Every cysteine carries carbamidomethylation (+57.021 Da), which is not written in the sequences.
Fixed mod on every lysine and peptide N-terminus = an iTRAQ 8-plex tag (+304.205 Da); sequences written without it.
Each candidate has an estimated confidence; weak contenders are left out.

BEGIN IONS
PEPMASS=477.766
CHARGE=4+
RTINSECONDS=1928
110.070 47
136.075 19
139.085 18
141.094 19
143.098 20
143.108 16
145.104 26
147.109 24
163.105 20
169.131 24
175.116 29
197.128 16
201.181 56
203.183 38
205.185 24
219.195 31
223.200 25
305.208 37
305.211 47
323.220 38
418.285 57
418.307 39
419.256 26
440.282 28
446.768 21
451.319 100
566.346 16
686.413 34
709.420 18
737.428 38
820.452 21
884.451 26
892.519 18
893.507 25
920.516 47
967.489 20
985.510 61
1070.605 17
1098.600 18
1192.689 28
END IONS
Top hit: RFEM[Oxidation]TLPFDK (prob. 0.99)
Formula: C73[13C]14H138N20[15N]2O23S; Bonds covered: 5 of 9; Source protein: Ectonucleoside triphosphate diphosphohydrolase 1 (ENTPD1, A0ABI7WXF9); Organism: Felis catus
Annotated peaks:
* 305.211 = cleaved tag
* 451.319 = y1+
* 566.346 = y2+
* 737.428 = b3+
* 967.489 = b5-H2O+
* 985.510 = b5+
* 1070.605 = a6+
* 1098.600 = b6+

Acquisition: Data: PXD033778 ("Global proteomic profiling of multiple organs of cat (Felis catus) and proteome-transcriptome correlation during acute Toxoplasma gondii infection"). Sample organism: Felis catus. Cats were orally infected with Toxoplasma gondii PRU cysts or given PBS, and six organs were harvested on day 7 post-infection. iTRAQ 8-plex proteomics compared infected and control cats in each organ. Experimental condition: time: 7 days post-infection. The digest was prepared with trypsin. Note that the instrument was TripleTOF 5600.